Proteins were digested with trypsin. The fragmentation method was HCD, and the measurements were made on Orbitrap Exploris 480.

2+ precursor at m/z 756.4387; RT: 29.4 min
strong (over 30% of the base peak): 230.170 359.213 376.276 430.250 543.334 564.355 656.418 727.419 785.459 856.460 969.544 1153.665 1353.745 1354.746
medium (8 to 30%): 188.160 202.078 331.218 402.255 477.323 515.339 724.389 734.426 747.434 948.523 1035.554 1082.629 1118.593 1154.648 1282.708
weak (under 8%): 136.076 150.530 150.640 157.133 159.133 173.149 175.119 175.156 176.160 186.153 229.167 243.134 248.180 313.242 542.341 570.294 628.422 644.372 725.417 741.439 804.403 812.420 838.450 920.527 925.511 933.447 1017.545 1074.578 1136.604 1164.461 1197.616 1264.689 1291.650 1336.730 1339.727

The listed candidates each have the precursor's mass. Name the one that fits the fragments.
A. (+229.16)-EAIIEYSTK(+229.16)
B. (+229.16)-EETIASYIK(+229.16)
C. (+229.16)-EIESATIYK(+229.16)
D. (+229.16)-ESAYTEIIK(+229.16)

A

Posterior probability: 99%
Matched peaks: 376.276 [y1]; 477.323 [y2]; 564.355 [y3]; 727.419 [y4]; 856.460 [y5]; 969.544 [y6]; 1082.629 [y7]; 1153.665 [y8]; 359.213 [b1]; 430.250 [b2]; 543.334 [b3]; 656.418 [b4]; 785.459 [b5]; 948.523 [b6]; 1035.554 [b7]; 1136.604 [b8]; 838.450 [y5-18]; 1017.545 [b7-18]; 1118.593 [b8-18]; 331.218 [a1]; 402.255 [a2]; 515.339 [a3]; 628.422 [a4]; 920.527 [a6]; 747.434 [prec-18(2+)]; 243.134 [internal IE]; 136.076 [Y immonium]; 230.170 [cleaved tag]